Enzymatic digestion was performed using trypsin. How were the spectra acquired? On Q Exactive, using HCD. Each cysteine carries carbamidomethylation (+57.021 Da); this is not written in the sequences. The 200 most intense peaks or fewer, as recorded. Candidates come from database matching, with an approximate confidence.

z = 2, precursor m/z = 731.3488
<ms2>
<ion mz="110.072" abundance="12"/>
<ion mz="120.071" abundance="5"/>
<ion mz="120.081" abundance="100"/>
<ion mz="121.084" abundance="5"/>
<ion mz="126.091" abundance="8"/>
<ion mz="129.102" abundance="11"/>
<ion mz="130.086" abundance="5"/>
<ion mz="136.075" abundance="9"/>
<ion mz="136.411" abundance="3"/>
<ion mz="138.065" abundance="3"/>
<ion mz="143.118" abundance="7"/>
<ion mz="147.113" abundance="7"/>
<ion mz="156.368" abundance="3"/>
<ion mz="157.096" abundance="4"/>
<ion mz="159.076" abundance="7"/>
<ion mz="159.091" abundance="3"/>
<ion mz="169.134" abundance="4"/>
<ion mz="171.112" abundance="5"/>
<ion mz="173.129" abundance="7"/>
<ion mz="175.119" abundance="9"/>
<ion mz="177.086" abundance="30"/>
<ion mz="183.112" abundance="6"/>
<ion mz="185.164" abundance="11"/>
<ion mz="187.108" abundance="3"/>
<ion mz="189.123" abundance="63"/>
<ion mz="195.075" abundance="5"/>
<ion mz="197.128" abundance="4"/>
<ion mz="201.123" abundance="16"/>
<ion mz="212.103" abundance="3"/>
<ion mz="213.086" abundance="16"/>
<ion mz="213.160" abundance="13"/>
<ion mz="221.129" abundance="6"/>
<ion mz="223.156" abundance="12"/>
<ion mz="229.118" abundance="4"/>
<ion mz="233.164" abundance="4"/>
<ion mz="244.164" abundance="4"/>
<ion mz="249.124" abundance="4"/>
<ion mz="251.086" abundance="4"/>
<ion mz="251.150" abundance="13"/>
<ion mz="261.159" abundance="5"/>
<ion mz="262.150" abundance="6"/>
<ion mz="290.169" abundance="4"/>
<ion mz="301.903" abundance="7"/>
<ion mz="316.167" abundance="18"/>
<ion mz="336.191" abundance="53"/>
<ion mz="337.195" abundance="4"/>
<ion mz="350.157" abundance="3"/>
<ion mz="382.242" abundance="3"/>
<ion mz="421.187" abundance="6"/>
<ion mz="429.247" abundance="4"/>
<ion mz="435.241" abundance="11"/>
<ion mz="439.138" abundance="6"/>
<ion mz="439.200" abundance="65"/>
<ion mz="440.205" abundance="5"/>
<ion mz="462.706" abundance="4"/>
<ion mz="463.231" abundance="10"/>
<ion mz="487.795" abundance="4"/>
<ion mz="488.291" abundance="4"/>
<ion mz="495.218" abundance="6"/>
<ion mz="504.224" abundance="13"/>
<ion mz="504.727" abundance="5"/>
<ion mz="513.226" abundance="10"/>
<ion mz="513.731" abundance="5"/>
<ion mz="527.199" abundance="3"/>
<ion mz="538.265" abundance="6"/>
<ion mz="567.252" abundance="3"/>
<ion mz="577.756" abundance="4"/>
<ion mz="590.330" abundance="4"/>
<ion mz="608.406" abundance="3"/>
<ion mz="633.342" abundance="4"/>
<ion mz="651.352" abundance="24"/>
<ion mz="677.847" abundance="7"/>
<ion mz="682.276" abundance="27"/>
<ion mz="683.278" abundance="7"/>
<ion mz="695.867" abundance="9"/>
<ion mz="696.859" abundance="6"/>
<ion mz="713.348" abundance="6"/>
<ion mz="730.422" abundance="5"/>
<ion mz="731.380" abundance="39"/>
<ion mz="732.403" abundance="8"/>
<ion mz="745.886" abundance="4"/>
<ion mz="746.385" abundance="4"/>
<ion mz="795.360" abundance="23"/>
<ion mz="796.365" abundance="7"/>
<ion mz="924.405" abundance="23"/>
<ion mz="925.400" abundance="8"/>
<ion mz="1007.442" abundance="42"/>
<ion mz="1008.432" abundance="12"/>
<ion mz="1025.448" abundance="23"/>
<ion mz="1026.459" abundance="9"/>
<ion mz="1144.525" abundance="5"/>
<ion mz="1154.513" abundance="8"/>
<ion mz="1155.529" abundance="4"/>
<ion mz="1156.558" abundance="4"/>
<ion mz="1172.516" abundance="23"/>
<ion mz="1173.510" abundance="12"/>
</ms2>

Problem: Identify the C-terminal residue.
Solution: A, that is, alanine.

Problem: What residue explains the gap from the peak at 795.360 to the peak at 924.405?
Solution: Gap of 129.045 observed, consistent with residue mass 129.043 for glutamate (E).

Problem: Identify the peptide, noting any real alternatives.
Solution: HIGGSDDLETFLSA 0.99

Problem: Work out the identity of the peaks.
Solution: H immonium at 110.072, F immonium at 120.081, F immonium isotope at 121.084, y2-H2O at 159.076, y2 at 177.086, a2 at 223.156, b2 at 251.150, y3 at 290.169, b9^2 at 462.706, b10-H2O^2 at 504.224, b10-H2O^2 isotope at 504.727, b10^2 at 513.226, b10^2 isotope at 513.731, b6 at 567.252, b11-H2O^2 at 577.756, b7 at 682.276, b7 isotope at 683.278, b8 at 795.360, b8 isotope at 796.365, b9 at 924.405, b10-H2O at 1007.442, b10 at 1025.448, b10 isotope at 1026.459, a11 at 1144.525, y11 at 1154.513, b11 at 1172.516, b11 isotope at 1173.510

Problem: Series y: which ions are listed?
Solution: y2, y3 and y11.

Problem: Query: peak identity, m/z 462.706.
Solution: Ion: b9^2. m/z: 462.706. Corresponds to the first 9 residues (HIGGSDDLE), charge 2+.